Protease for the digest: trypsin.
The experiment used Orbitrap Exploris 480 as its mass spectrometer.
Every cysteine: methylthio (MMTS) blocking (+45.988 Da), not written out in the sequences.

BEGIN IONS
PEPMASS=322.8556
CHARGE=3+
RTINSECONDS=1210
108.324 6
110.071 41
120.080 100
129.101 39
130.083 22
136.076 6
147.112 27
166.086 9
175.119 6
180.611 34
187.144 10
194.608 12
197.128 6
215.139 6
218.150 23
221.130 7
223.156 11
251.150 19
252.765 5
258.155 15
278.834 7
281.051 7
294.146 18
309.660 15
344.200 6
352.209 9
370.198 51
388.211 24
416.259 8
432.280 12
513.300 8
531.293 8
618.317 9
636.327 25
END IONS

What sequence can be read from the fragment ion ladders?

The precursor, m/z 322.8556 with charge state 3+, has neutral mass 965.545 Da.

Reading the y ions from the C-terminus, with water plus a proton (19.018) as the start:
y1 147.112: +128.094 = K
y2 218.150: +71.038 = A
y4 432.280: +214.130 = a gap, perhaps L/I + T
From the last y ion to the whole peptide (MH+): 534.27 = a gap of unknown composition

b fragments, read from the N-terminus, starting with one proton (1.007):
b2 251.150: +250.143 = a gap, perhaps H + L/I
b3 388.211: +137.061 = H
b5 636.327: +248.116 = a gap, perhaps F + T
Final b -> MH+ less water: 312.21 = maybe R + R

Across the two ladders, b 388.211 to the complement of y 432.280: 147.07 = F
Across the two ladders, b 636.327 to the complement of y 432.280: 101.05 = T
Across the two ladders, b 636.327 to the complement of y 218.150: 113.08 = L/I

Combined: <gap 250.143>HFTLAK. These steps give only the mass of each gap. Mass does not tell L from I, so L stands for either.

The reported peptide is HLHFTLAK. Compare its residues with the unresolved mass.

HL accounts for the 250.143 gap (calc. 250.143).
The whole peptide comes to 965.545 Da, against 965.545 measured.

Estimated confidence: confident
Marked peaks: 147.112 (y1), 218.150 (y2), 432.280 (y4), 251.150 (b2), 388.211 (b3), 194.608 (b3^2), 636.327 (b5), 129.101 (y1-H2O), 370.198 (b3-H2O), 618.317 (b5-H2O), 309.660 (b5-H2O^2), 223.156 (a2), 187.144 (internal-TL-CO), 197.128 (internal-TL-H2O), 215.139 (internal-TL), 110.071 (H immonium), 120.080 (F immonium)